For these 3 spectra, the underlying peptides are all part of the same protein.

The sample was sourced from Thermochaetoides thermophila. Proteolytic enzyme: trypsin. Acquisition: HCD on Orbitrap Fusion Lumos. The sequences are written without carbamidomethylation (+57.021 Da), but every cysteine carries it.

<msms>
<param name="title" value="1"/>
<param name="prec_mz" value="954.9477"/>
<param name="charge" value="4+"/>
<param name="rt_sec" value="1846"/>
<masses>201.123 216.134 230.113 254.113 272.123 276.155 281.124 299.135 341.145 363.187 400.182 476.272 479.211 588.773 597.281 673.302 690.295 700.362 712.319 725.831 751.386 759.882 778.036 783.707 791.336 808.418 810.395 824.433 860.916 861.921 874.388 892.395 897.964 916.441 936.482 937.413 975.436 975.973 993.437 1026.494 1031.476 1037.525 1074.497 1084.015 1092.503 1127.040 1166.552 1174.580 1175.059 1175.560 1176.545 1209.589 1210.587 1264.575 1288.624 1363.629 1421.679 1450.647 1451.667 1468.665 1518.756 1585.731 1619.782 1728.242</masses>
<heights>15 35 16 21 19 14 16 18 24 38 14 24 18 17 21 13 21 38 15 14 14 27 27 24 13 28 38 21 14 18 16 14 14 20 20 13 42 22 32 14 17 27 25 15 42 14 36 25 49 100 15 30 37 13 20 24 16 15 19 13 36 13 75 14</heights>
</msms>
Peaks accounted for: 276.155 is y2 +EK, 363.187 is y3 +S, 476.272 is y4 +L, 808.418 is y7 +GFQ, 936.482 is y8 +Q, 1037.525 is y9 +T, 1174.580 is y10 +H, 1288.624 is y11 +N, 1619.782 is y14 +PAY, 810.395 is y14^2, 860.916 is y15^2 +T, 1175.059 is y21^2, 783.707 is y21^3, 216.134 is b2 +SK, 690.295 is b6, 791.336 is b7 +T, 892.395 is b8 +T, 993.437 is b9 +T, 1092.503 is b10 +V, 597.281 is b11^2 +T, 1468.665 is b14 +STS, 916.441 is y16-NH3^2, 1166.552 is y21-NH3^2, 874.388 is b8-H2O, 975.436 is b9-H2O, 1074.497 is b10-H2O, 588.773 is b11-NH3^2, 1363.629 is b13-H2O, 1450.647 is b14-H2O, 725.831 is b14-H2O^2, 201.123 is internal-TV, 230.113 is internal-TQ, 254.113 is internal-SPS-H2O, 272.123 is internal-SPS, 281.124 is internal-PSN-H2O, 299.135 is internal-PSN, 400.182 is internal-PSNT, 1175.560 is y21^2 iso1
Peptide candidates:
1. SKTEEDTTTVTSTSPSNTTQTPAYNHTQGFQLSEK (0.99)

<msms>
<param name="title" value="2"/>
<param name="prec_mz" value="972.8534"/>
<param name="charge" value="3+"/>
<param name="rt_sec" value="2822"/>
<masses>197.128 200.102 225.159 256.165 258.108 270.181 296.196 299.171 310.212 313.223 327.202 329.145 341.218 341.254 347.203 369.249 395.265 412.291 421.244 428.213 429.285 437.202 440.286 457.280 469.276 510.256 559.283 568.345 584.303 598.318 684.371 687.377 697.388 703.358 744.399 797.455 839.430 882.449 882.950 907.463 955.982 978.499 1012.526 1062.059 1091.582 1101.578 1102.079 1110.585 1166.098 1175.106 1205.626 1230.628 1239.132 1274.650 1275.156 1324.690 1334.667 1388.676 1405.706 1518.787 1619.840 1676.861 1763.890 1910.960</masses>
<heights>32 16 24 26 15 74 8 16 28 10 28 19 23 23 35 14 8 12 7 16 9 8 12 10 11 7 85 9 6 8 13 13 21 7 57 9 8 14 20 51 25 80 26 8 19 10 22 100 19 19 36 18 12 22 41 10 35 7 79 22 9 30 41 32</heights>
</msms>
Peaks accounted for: 347.203 is y3 +ATR, 559.283 is y5 +PD, 687.377 is y6 +K, 744.399 is y7 +G, 907.463 is y8 +Y, 978.499 is y9 +A, 1091.582 is y10 +I, 1205.626 is y11 +N, 1334.667 is y12 +E, 1405.706 is y13 +A, 703.358 is y13^2, 1518.787 is y14 +I, 1619.840 is y15 +T, 1676.861 is y16 +G, 1763.890 is y17 +S, 882.449 is y17^2, 1910.960 is y18 +F, 955.982 is y18^2, 1012.526 is y19^2 +L, 1062.059 is y20^2 +V, 1110.585 is y21^2 +P, 1175.106 is y22^2 +E, 1239.132 is y23^2 +Q, 1274.650 is y24^2 +A, 270.181 is b3 +IGV, 369.249 is b4 +V, 440.286 is b5 +A, 568.345 is b6 +Q, 697.388 is b7 +E, 1388.676 is y13-NH3, 1101.578 is y21-H2O^2, 1102.079 is y21-NH3^2, 1166.098 is y22-H2O^2, 1230.628 is y23-NH3^2, 341.254 is a4, 412.291 is a5, 197.128 is internal-PV, 200.102 is internal-AQ, 256.165 is internal-GVV, 258.108 is internal-QE, 299.171 is internal-VAQ, 310.212 is internal-PVL, 327.202 is internal-GVVA, 329.145 is internal-AQE, 428.213 is internal-VAQE, 457.280 is internal-PVLF, 882.950 is y17^2 iso1, 1275.156 is y24^2 iso1
Peptide candidates:
1. IGVVAQEPVLFSGTIAENIAYGKPDATR (0.99)

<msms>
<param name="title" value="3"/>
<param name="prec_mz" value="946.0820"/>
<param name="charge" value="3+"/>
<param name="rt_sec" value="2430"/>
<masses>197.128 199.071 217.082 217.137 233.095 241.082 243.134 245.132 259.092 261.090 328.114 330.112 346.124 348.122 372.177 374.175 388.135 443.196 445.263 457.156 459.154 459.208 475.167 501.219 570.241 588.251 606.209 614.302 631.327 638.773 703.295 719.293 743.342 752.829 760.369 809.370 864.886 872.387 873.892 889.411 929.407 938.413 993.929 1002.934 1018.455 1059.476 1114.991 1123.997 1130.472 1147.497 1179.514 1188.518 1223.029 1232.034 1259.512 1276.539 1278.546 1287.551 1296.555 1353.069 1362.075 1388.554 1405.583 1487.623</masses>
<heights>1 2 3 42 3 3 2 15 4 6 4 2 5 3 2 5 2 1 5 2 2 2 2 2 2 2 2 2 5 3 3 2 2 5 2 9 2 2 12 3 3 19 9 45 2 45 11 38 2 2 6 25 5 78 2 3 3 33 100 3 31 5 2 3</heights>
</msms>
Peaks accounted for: 445.263 is y4, 631.327 is y6 +GE, 760.369 is y7 +E, 889.411 is y8 +E, 1018.455 is y9 +E, 1147.497 is y10 +E, 1276.539 is y11 +E, 638.773 is y11^2, 1405.583 is y12 +E, 703.295 is y12^2, 752.829 is y13^2 +V, 809.370 is y14^2 +L, 873.892 is y15^2 +E, 938.413 is y16^2 +E, 1002.934 is y17^2 +E, 1059.476 is y18^2 +I, 1123.997 is y19^2 +E, 1188.518 is y20^2 +E, 1232.034 is y21^2 +S, 1296.555 is y22^2 +E, 1362.075 is y23^2 +M, 245.132 is b2 +IM, 374.175 is b3 +E, 719.293 is b6 +SEE, 614.302 is y6-NH3, 743.342 is y7-NH3, 372.177 is y7-NH3^2, 872.387 is y8-NH3, 501.219 is y9-NH3^2, 1130.472 is y10-NH3, 1259.512 is y11-NH3, 1388.554 is y12-NH3, 1487.623 is y13-NH3, 864.886 is y15-H2O^2, 929.407 is y16-H2O^2, 993.929 is y17-H2O^2, 1114.991 is y19-H2O^2, 1179.514 is y20-H2O^2, 1223.029 is y21-H2O^2, 1287.551 is y22-H2O^2, 1353.069 is y23-H2O^2, 443.196 is b4-H2O, 217.137 is a2, 199.071 is internal-ES-H2O, 217.082 is internal-ES, 233.095 is internal-ME-CO, 241.082 is internal-EE-H2O, 243.134 is internal-EI, 259.092 is internal-EE, 261.090 is internal-ME, 328.114 is internal-ESE-H2O, 330.112 is internal-MES-H2O, 346.124 is internal-ESE, 348.122 is internal-MES, 388.135 is internal-EEE, 459.208 is internal-SEEI, 475.167 is internal-ESEE
Peptide candidates:
1. IMESEEIEEELVEEEEEEGEGGRR (0.99)

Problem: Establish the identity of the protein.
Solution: Putative ATP-binding cassette protein (CTHT_0067790, G0SGW3, Chaetomium thermophilum).

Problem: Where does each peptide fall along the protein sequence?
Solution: SKTEEDTTTVTSTSPSNTTQTPAYNHTQGFQLSEK (135-169), IGVVAQEPVLFSGTIAENIAYGKPDATR (614-641), IMESEEIEEELVEEEEEEGEGGRR (794-817).

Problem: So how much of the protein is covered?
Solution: 87 out of 820 residues (11%).